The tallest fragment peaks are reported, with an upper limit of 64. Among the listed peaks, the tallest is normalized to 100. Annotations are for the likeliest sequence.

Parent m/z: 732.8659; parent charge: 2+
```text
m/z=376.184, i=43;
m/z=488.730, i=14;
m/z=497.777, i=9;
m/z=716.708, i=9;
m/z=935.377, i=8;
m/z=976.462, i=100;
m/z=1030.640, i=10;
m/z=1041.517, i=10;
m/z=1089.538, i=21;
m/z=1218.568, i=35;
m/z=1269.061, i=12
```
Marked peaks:
376.184 b3
488.730 y9++
976.462 y9
1089.538 y10
1218.568 y11
Candidate: FVELPEDNTSVSK, probability 90%
PTMs: none
Calculated monoisotopic mass: 1463.7144 Da
Error: +1.9 ppm
Bonds covered: 3 of 12
Neutral mass: 1463.717 Da
Peptide ends: one end was not made by the enzyme

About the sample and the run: The analysed material came from Arabidopsis thaliana. The study asks how loss of ABC1 atypical kinases changes the protein composition of chloroplast plastoglobules and thylakoids in Arabidopsis. Wild type and null mutants abc1k1, abc1k3 and abc1k6 were grown on soil, and plastoglobule and thylakoid proteins were separated on two gels (biological replicates). Each lane was cut into gel slices and analysed by label-free LC-MS/MS. The digest was prepared with trypsin. For these measurements the instrument was Q Exactive.